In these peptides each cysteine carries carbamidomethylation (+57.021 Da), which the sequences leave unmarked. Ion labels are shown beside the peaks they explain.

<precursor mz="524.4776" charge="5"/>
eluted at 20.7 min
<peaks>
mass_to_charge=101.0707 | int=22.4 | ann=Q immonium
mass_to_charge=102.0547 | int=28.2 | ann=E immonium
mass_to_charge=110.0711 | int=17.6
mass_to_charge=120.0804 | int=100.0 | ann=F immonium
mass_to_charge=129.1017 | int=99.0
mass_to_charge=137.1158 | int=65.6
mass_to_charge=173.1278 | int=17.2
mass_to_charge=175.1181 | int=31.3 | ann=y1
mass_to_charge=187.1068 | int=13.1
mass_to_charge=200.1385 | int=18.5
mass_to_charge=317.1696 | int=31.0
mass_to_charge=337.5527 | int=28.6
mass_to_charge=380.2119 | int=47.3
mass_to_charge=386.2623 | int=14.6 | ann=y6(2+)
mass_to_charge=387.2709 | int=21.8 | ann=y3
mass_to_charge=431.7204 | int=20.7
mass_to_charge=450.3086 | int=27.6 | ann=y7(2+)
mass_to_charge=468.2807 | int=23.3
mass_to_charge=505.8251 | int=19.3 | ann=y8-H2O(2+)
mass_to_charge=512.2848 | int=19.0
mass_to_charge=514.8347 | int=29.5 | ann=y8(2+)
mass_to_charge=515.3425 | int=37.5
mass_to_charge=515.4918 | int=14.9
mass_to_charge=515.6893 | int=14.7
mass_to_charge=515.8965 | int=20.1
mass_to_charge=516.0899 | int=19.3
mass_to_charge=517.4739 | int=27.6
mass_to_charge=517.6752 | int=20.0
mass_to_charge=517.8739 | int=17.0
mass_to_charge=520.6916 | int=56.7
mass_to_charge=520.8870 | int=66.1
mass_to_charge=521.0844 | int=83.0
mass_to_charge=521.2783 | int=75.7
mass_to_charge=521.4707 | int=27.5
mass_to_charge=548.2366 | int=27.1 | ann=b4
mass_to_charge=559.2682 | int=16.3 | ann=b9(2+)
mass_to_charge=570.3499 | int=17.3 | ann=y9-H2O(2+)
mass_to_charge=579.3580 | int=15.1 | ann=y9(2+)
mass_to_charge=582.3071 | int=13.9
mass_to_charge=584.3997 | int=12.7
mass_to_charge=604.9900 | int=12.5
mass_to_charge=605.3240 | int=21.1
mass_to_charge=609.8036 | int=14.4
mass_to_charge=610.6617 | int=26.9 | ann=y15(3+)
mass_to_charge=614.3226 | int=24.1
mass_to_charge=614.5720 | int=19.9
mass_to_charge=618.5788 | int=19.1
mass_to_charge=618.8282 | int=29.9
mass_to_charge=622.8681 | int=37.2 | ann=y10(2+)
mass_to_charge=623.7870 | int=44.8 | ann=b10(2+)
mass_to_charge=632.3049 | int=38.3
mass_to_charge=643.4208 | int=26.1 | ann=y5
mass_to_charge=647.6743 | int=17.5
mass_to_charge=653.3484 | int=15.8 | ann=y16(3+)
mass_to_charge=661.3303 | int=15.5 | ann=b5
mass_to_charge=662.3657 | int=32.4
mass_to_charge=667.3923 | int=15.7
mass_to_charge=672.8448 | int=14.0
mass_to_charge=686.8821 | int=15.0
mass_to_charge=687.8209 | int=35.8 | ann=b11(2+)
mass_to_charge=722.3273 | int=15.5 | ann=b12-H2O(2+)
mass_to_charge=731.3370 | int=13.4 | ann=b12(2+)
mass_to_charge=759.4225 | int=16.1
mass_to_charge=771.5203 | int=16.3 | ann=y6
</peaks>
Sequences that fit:
* FERDLQGRDEQSEEKKKQLVR [0.99]
Calculated monoisotopic mass: 2617.3572 Da; Error: -2.1 ppm; Bonds covered: 13 of 20; Order not fixed by the main ion series: F1-D4, G7-D9, K17-Q18, L19-V20

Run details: Species: Homo sapiens. Fragmentation mode: HCD.